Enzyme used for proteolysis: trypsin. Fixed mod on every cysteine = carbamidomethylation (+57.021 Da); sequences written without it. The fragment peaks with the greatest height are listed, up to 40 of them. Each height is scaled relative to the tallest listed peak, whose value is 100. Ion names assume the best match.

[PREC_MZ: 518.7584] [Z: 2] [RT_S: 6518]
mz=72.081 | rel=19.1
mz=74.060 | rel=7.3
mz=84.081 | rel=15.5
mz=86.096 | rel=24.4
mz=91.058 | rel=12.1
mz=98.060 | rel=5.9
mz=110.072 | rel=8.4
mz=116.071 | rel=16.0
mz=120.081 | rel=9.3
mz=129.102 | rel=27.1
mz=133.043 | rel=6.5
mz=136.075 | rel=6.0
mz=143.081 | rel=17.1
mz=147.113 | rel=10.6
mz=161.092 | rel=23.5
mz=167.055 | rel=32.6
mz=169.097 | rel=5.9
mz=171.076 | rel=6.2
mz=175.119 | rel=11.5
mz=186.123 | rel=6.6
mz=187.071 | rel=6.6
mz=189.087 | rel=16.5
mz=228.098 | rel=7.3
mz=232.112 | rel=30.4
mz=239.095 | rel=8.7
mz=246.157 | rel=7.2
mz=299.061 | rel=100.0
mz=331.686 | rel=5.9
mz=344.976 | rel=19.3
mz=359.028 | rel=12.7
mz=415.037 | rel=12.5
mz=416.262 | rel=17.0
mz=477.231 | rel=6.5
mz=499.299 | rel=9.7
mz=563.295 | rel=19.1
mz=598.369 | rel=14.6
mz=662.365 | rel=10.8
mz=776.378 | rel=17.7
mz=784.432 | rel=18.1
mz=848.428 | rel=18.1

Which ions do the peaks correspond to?
immonium V (72.08), immonium T (74.06), immonium L/I (86.10), a2 (161.09), b2-H2O (171.08), y1 (175.12), b2 (189.09), b3-H2O (228.10), y2 (246.16), y6^2 (331.69), y4 (416.26), y5-CH4SO (499.30), y5 (563.30), y6-CH4SO (598.37), y6 (662.37), y8-CH4SO (784.43), y8 (848.43)

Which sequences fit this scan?
STGEVM(+15.99)GIAR
Match confidence: almost certain, 98%

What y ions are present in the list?
y1, y2, y4, y5, y6 and y8.

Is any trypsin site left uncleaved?
No missed cleavages.

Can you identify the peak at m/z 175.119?
Ion: y1. m/z: 175.119. Corresponds to the last residue (R), charge 1+.

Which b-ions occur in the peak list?
b2.